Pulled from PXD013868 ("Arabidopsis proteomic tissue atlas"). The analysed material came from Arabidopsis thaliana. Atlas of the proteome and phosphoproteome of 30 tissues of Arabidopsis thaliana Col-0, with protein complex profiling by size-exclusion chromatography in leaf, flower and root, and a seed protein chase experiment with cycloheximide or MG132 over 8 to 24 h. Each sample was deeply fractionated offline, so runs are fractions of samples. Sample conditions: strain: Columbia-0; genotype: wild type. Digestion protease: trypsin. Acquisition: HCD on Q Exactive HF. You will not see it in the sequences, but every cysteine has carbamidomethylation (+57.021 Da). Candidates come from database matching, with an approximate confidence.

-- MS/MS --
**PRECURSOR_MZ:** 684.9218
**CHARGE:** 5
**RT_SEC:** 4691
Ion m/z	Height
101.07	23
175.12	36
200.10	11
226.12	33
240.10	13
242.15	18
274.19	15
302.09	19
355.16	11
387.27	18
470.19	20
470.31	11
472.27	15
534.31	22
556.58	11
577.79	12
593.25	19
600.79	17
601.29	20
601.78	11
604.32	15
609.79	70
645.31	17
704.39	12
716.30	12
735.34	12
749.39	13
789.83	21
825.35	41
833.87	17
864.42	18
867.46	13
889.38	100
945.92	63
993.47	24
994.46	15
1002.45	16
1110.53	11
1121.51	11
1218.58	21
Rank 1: NMGYHHQPEHEAFAQLLQAPQEDSQM(ox)LVR, 99%
Elemental formula: C147H222N44O47S2
Theoretical neutral mass: 3419.5775 Da
Error: -1.4 ppm
Matched intensity: 78%
Peak labels: immonium Q = 101.07 | y1 = 175.12 | internal-AQ = 200.10 | internal-QP = 226.12 | internal-QL = 242.15 | y2 = 274.19 | internal-QPE = 355.16 | y3 = 387.27 | internal-PQED = 470.19 | y4-CH4SO = 470.31 | y4 = 534.31 | y10-CH4SO++ = 577.79 | b15+++ = 593.25 | y10-H2O++ = 600.79 | y10-H2O++ iso1 = 601.29 | y10++ = 609.79 | y11++ = 645.31 | b12++ = 716.30 | y6 = 749.39 | b13++ = 789.83 | b14++ = 825.35 | y7 = 864.42 | b15++ = 889.38 | b16++ = 945.92 | y8 = 993.47 | y10 = 1218.58